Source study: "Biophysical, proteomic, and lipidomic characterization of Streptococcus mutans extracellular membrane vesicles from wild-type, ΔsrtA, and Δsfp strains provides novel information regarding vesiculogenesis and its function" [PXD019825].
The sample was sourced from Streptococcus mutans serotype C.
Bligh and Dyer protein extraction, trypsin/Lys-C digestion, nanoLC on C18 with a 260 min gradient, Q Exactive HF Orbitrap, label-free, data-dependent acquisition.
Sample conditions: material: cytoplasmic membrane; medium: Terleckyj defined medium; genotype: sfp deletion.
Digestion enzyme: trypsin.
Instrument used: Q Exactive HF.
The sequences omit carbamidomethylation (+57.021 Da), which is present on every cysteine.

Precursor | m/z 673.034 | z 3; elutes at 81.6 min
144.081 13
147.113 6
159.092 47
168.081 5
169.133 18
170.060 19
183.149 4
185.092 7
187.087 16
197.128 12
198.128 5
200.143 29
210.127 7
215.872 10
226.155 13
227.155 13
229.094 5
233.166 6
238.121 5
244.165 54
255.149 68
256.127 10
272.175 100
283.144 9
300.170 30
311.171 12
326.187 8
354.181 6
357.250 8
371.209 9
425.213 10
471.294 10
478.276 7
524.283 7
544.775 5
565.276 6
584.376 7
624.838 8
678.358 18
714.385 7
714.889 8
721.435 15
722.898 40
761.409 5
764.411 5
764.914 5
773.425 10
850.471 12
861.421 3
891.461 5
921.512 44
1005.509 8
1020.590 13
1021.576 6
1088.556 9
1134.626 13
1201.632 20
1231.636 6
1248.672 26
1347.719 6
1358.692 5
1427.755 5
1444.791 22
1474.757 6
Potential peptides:
1. WLATTPVNNVAEHLNLPK 99%
Modified residues: none
Formula: C92H145N25O26
Theoretical neutral mass: 2016.0793 Da
Intensity explained: 63%
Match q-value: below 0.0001
From protein: Oxalate decarboxylase family bicupin (IGS65_008370, A0AAX1K1N7)
Residues: 349-366
Stretches of unproven order: W1-L2, P6-V7
Assignments: y1 = 147.11, y2 = 244.17, y3 = 357.25, y4 = 471.29, y5 = 584.38, y6 = 721.44, y7 = 850.47, y8 = 921.51, y9 = 1020.59, y10 = 1134.63, y11 = 1248.67, y11²⁺ = 624.84, y13 = 1444.79, y13²⁺ = 722.90, y14²⁺ = 773.43, b2 = 300.17, b3 = 371.21, y2-H2O = 226.16, y11-NH3 = 1231.64, y13-NH3 = 1427.76, y13-NH3²⁺ = 714.39, y14-H2O²⁺ = 764.41, a2 = 272.18, int(PV-CO) = 169.13, int(PV) = 197.13, int(NN) = 229.09, int(PVN) = 311.17, int(PVNN) = 425.21, int(HLNL) = 478.28, int(PVNNV) = 524.28, W immonium = 159.09, y13-NH3²⁺ 13C = 714.89, y14-H2O²⁺ 13C = 764.91